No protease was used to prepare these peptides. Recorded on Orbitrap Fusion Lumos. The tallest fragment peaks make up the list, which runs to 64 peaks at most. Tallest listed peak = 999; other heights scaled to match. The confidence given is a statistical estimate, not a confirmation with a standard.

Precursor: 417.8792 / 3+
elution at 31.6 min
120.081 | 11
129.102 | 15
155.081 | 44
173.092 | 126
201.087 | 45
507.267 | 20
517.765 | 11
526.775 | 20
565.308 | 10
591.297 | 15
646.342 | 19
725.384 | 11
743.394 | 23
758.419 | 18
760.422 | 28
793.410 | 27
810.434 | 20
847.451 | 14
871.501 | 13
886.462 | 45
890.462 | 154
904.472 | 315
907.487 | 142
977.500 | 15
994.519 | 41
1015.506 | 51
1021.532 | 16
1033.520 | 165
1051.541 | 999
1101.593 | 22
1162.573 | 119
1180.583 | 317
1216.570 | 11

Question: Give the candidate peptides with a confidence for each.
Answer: AEGSPFRGQRF
Conf.: 99%
Alternatives: -

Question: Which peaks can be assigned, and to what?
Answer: 120.081 -> imm. F, 173.092 -> a2, 201.087 -> b2, 507.267 -> y4, 517.765 -> y9-NH3(2+), 646.342 -> y5-NH3, 793.410 -> y6-NH3, 810.434 -> y6, 890.462 -> y7-NH3, 907.487 -> y7, 977.500 -> y8-NH3, 994.519 -> y8, 1051.541 -> y9, 1162.573 -> y10-H2O, 1180.583 -> y10

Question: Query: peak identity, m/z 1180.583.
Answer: m/z 1180.583 is identified as y10, representing the last 10 residues (EGSPFRGQRF), charge 1+.